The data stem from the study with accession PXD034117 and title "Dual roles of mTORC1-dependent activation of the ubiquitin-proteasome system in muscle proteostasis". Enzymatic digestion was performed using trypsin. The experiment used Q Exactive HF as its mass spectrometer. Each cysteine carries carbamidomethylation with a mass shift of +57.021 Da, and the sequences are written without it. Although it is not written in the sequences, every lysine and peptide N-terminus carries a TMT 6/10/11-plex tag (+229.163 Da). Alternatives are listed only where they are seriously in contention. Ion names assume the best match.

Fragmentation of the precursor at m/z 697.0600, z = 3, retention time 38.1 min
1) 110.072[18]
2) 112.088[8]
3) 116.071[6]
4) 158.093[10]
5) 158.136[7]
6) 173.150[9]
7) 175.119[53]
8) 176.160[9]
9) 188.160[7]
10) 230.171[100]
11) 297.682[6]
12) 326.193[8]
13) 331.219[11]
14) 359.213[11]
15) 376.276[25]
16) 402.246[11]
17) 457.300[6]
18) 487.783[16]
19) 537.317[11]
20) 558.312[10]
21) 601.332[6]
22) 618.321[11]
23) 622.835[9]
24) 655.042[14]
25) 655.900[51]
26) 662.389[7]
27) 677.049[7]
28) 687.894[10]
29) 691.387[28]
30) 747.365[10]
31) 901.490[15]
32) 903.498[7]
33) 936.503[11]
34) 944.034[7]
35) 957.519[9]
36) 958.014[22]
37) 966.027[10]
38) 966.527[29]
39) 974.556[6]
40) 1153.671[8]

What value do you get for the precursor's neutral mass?
2088.158 Da, which is the difference m/z − 1.00728 multiplied by 3.

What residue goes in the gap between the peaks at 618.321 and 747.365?
The spacing comes out at 129.044. That corresponds to glutamate (E), residue mass 129.043.

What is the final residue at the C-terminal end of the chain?
Arginine, R.

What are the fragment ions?
imm R-NH3 = 112.088, y(1)-NH3 = 158.093, y(1) = 175.119, intact tag = 230.171, a(1) = 331.219, b(1) = 359.213, y(3) = 402.246, b(4)++ = 487.783, b(5)++ = 537.317, y(9)++ = 558.312, y(5) = 618.321, y(10)++ = 622.835, parent-NH3+++ = 691.387, y(6) = 747.365, b(11)++ = 901.490, b(4) = 974.556

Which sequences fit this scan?
EKEEVIRESENIR (99%)

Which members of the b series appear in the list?
b1, b4, b5 and b11.

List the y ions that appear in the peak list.
y1, y3, y5, y6, y9 and y10.